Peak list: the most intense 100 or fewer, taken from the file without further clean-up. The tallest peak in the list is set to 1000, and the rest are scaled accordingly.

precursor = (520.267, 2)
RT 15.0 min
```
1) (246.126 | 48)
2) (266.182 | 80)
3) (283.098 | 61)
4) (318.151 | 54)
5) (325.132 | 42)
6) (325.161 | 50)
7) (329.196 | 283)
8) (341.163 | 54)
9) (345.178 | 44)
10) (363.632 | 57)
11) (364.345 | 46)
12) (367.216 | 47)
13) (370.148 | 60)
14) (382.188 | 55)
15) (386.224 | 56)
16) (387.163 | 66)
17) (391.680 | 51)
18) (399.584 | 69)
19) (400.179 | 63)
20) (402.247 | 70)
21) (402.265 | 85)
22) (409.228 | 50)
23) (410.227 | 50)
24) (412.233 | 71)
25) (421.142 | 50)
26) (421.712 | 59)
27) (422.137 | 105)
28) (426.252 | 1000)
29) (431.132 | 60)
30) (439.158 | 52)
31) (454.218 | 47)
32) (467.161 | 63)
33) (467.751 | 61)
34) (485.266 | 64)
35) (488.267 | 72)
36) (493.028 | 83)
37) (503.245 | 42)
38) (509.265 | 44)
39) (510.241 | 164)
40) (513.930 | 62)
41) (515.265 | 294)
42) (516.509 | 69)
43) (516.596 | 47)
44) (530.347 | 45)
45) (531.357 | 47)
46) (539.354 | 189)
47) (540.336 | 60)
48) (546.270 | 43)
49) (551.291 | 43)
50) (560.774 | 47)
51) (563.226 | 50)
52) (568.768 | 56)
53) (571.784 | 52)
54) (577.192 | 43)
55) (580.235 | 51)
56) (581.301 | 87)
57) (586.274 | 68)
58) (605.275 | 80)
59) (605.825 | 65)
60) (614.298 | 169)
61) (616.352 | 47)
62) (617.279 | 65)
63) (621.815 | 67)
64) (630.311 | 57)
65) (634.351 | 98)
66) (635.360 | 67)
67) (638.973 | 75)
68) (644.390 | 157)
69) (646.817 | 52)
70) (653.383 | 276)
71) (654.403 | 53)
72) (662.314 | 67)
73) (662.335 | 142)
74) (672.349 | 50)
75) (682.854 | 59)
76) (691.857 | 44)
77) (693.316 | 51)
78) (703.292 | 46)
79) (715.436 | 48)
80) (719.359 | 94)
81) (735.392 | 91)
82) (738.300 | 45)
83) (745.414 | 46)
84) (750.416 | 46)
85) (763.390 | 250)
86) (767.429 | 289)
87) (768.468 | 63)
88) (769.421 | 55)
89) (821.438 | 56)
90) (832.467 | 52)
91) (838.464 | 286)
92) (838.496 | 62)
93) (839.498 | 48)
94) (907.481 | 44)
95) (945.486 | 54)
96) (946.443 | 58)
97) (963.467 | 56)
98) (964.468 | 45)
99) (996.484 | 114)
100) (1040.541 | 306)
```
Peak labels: 329.196 -> y(3); 426.252 -> y(4); 653.383 -> y(6); 767.429 -> y(7); 838.464 -> y(8); 387.163 -> b(4); 614.298 -> b(6); 409.228 -> y(4)-NH3; 821.438 -> y(8)-NH3
Likeliest peptide: SNANNLPGPR (prob. 99%)
Backbone bonds with an ion: 5 of 9 | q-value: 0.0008

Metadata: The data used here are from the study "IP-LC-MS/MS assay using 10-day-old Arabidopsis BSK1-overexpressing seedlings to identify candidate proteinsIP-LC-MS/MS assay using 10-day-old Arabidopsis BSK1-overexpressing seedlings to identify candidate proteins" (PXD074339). Organism(s): Arabidopsis thaliana. Conditions of this sample: material: seedlings; time: 10 days; extract: anti-GFP immunoprecipitation. Proteolysis: trypsin. Tandem mass spectra were obtained on timsTOF Pro by means of CID fragmentation.